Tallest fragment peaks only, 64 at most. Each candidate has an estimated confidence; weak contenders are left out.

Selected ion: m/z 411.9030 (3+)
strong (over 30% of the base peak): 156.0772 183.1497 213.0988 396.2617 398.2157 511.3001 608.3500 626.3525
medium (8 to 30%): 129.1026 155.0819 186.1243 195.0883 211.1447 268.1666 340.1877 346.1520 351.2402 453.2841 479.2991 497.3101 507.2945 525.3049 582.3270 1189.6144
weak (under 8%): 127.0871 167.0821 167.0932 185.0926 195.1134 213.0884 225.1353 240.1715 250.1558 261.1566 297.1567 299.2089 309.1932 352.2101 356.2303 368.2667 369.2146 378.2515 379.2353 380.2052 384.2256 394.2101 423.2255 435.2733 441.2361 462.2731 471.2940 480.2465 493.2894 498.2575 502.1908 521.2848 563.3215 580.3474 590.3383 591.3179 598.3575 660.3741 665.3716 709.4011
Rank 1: KGPLETPIGKGH
Posterior probability: 0.99
Also possible: none
Mods: none; Elemental formula: C55H92N16O16; Monoisotopic mass: 1232.6877 Da; Mass error: -0.4 ppm; Matched intensity: 76%; Bonds covered: 8 of 11; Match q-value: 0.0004; Precursor neutral mass: 1232.687 Da
Ion assignments: 398.2157 (y4), 608.3500 (y6), 213.0988 (y2), 183.1497 (int PL-CO), 511.3001 (y5), 156.0772 (y1), 626.3525 (b6), 396.2617 (b4), 525.3049 (b5), 211.1447 (int PL), 186.1243 (b2), 340.1877 (int PLE), 155.0819 (int GP), 268.1666 (int GPL), 195.0883 (y2-H2O), 497.3101 (a5), 507.2945 (b5-H2O), 453.2841 (int PIGKG), 356.2303 (int IGKG), 598.3575 (a6), 441.2361 (int PLET), 127.0871 (int GP-CO), 379.2353 (b4-NH3), 368.2667 (a4), 380.2052 (y4-H2O), 369.2146 (int TPIG), 709.4011 (y7), 299.2089 (int IGK), 378.2515 (b4-H2O)

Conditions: Source species: Caenorhabditis elegans. The sample: strain: syp-4::ha(ie29); gfp::cosa-1(meIs8); genotype: HA-tagged SYP-4, GFP-tagged COSA-1; material: meiotic nuclei from germline; time: young adult (48 hours after L1); medium: peptone-enriched nematode growth medium with E. coli OP50; treatment: bait: anti-HA antibody (SYP-4::HA); extract: anti-HA immunoprecipitation, in-gel digestion. Digestion was done with chymotrypsin.